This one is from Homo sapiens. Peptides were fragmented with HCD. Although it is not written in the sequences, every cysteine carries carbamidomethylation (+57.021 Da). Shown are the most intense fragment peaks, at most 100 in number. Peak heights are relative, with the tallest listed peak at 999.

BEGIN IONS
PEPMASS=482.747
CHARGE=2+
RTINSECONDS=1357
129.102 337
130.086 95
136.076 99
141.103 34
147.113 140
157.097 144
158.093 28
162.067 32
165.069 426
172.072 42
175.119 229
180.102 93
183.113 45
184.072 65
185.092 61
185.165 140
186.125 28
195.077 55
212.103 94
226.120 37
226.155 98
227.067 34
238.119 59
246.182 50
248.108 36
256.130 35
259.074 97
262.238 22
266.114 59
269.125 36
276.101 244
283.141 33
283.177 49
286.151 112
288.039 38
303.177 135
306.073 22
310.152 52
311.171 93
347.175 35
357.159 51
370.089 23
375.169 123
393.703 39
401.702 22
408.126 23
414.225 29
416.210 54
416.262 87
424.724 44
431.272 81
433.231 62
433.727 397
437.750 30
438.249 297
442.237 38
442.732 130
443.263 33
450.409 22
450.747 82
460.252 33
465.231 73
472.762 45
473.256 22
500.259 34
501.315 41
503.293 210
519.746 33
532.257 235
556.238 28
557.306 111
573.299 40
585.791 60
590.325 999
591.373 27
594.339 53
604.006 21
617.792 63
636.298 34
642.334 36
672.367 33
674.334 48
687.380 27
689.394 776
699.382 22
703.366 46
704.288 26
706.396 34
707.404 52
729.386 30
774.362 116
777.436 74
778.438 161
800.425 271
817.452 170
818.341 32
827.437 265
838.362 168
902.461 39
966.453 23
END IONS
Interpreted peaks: 590.325 y_5; 689.394 y_6; 800.425 y_7-17; 276.101 b_2; 175.119 y_1; 503.293 y_4; 817.452 y_7; 303.177 y_2; 375.169 b_3; 286.151 y_2-17; 259.074 b_2-17; 212.103 b_2-64; 311.171 b_3-64; 416.262 y_3; 450.747 parent-64^2+; 357.159 b_3-18; 573.299 y_5-17; 248.108 a_2; 347.175 a_3; 672.367 y_6-17; 158.093 y_1-17
Leading candidate: M(ox)QVSSLQR
Probability correct: 0.99
Theoretical neutral mass: 963.4808 Da
Share of listed intensity explained: 40%
Bond coverage: 7 of 7
From protein: Protein DEK (DEK, P35659)
Residues: 68-75
Order not shown by the fragments: none